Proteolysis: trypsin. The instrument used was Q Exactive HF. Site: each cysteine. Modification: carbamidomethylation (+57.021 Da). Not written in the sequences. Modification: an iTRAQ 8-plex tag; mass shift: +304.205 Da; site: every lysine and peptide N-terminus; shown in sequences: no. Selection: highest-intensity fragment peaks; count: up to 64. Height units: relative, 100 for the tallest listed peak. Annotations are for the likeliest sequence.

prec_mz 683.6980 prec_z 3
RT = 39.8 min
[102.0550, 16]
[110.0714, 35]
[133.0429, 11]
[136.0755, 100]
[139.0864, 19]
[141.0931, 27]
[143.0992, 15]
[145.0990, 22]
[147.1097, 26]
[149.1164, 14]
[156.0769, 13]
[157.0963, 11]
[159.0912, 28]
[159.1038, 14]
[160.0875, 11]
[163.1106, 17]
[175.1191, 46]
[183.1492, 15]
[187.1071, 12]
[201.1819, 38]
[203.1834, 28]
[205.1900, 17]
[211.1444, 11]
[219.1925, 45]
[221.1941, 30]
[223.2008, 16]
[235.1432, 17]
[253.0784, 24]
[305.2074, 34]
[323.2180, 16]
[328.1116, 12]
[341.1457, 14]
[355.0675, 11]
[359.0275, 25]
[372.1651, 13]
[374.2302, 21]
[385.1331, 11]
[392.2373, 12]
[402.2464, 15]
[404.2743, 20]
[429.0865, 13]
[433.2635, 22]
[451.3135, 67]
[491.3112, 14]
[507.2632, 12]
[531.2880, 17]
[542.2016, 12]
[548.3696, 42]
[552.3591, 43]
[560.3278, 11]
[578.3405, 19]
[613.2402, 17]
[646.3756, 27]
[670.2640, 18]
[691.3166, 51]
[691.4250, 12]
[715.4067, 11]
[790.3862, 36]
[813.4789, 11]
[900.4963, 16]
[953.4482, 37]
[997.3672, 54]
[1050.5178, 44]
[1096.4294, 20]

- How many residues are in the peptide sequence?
  A total of 14 residues.

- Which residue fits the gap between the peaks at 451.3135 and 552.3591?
  A difference of 101.0456 is observed; it matches threonine (T), residue mass 101.0477.

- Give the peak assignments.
  y1 +K: 451.3135
y2 +T: 552.3591
y5 +GGF: 813.4789
y6 +S: 900.4963
b1 +S: 392.2373
b2 +V: 491.3112
b3 +S: 578.3405
b4 +I: 691.4250
b7 +EDD: 1050.5178
b3-H2O: 560.3278
imm(E): 102.0550
tag ion: 305.2074

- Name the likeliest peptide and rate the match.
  {"SVSIEDDVSGGFTK": "near certain, 99%"}

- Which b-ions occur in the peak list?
  b1, b2, b3, b4 and b7.

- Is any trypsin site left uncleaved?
  None present.

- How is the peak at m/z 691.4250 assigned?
  The peak at m/z 691.4250 is assigned to b4, which represents the first 4 residues (SVSI), charge 1+.

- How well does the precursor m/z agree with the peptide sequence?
  Error in ppm: -8.1 (calculated m/z 683.7035).